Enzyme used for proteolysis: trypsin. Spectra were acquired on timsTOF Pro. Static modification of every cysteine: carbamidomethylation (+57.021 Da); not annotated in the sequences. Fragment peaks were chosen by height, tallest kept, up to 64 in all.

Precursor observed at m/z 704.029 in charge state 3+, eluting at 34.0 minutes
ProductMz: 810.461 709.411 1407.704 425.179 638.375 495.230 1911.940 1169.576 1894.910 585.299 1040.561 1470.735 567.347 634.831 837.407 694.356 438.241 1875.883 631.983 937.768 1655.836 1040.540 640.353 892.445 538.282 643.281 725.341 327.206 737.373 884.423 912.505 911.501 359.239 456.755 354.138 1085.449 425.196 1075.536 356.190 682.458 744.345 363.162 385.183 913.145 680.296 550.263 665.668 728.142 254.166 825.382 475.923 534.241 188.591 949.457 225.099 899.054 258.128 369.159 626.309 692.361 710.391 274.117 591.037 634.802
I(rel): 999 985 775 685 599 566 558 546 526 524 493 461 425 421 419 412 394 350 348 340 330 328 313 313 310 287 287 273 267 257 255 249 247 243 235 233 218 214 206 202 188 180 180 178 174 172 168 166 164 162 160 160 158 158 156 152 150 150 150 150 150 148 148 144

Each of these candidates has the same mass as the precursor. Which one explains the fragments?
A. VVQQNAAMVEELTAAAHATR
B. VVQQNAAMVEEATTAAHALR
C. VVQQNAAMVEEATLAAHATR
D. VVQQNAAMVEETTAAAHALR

D - VVQQNAAMVEETTAAAHALR. The matched b and y ions number 11 for A, 14 for B, 11 for C and 16 for D.

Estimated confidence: confident
Identified fragments: y8 (810.461) | y7 (709.411) | y6 (638.375) | y18 (1911.940) | y11 (1169.576) | y18-NH3 (1894.910) | y11²⁺ (585.299) | y14 (1470.735) | y5 (567.347) | y12²⁺ (634.831) | b7-NH3 (694.356) | b4-NH3 (438.241) | y16 (1655.836) | y10 (1040.540) | b6 (640.353) | y17²⁺ (892.445) | b3 (327.206) | y9 isotope (912.505) | y9 (911.501) | y3 (359.239) | int(QNAA) (385.183) | b8-NH3 (825.382) | y12-NH3²⁺ (626.309)